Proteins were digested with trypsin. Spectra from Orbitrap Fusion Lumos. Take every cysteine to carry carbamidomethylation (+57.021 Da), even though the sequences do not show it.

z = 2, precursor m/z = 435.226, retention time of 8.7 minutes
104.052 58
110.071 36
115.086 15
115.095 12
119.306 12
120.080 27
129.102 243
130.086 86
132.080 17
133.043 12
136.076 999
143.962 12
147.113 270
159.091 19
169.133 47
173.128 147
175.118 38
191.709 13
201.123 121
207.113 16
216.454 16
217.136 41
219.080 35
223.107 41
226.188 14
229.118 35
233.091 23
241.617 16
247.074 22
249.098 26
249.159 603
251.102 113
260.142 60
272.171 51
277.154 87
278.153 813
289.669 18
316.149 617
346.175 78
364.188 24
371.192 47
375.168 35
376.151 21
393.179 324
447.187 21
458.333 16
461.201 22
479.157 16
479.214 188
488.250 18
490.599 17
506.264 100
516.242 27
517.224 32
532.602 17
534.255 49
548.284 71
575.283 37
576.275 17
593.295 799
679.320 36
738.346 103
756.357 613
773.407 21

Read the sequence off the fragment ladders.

The precursor has m/z 435.226 and charge 2+, which gives a neutral mass of 868.437 Da.

y series (read from the C-terminus; start 19.018, water plus a proton):
y1 147.113: +128.095 = K
y2 278.153: +131.040 = M
y3 393.179: +115.026 = D
y4 506.264: +113.085 = L/I
y5 593.295: +87.031 = S
y6 756.357: +163.062 = Y
From: last y ion; to: whole peptide (MH+); difference: 113.09 = L/I

From the N-terminus, the b series, with one proton (1.007) as its origin:
b2 277.154: +276.147 = a gap (could be L/I + Y, in either order)
b3 364.188: +87.034 = S

The matched sequence, IYSLDMK, has a theoretical mass of 868.436 Da. The mass differences alone cannot distinguish L from I.

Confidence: 99%
Annotated peaks: {"y1": 147.113, "y2": 278.153, "y3": 393.179, "y4": 506.264, "y5": 593.295, "y6": 756.357, "b2": 277.154, "b3": 364.188, "y1-H2O": 129.102, "y1-NH3": 130.086, "y2-H2O": 260.142, "y3-H2O": 375.168, "y3-NH3": 376.151, "y4-H2O": 488.250, "y5-H2O": 575.283, "y5-NH3": 576.275, "y6-H2O": 738.346, "b3-H2O": 346.175, "a2": 249.159, "internal SL-CO": 173.128, "internal SL": 201.123, "internal DM-CO": 219.080, "internal YS-CO": 223.107, "internal LD": 229.118, "internal YS-H2O": 233.091, "internal DM": 247.074, "internal YS": 251.102, "internal SLD": 316.149, "internal SLDM": 447.187, "internal YSLD": 479.214, "immonium M": 104.052, "immonium Y": 136.076}